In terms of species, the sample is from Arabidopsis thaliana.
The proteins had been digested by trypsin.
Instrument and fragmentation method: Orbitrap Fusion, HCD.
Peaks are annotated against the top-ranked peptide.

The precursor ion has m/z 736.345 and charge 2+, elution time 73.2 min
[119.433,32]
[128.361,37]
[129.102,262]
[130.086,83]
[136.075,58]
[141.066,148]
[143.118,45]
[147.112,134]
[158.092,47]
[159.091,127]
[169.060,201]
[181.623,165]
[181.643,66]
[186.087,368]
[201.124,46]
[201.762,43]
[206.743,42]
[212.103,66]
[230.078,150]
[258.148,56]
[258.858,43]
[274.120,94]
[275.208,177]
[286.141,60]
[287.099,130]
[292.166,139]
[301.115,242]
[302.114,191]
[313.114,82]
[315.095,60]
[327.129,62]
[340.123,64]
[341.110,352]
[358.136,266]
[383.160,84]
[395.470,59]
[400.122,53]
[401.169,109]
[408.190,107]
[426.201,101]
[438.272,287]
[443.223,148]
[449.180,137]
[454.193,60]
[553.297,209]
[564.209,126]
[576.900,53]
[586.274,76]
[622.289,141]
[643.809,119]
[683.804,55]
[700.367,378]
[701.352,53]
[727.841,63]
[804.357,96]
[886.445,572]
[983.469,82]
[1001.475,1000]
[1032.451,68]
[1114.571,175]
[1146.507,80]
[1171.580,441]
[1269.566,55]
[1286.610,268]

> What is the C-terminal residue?
That is lysine (K).

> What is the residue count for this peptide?
12 amino acid residues.

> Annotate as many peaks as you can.
y1 +K at 147.112; y2 +K at 275.208; y3 +Y at 438.272; y4 +D at 553.297; y5 +F at 700.367; y6 +W at 886.445; y7 +D at 1001.475; y8 +I at 1114.571; y9 +G at 1171.580; y10 +D at 1286.610; y10²⁺ at 643.809; b2 +AN at 186.087; b3 +D at 301.115; b4 +G at 358.136; y1-H2O at 129.102; y1-NH3 at 130.086; y7-H2O at 983.469; b2-NH3 at 169.060; b4-H2O at 340.123; b4-NH3 at 341.110; b5-NH3 at 454.193; a2 at 158.092; p-NH3²⁺ at 727.841; internal-ND at 230.078; internal-DW-CO at 274.120; internal-DGI at 286.141; internal-NDG at 287.099; internal-YK at 292.166; internal-DW at 302.114; internal-DGID at 401.169; internal-DWF at 449.180; internal-DWFD at 564.209; imm(Y) at 136.075; imm(W) at 159.091

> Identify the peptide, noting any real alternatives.
ANDGIDWFDYKK [99%]

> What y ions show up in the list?
y1, y2, y3, y4, y5, y6, y7, y8, y9 and y10.

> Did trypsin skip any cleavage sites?
The chain stayed uncut after K11, which makes 1.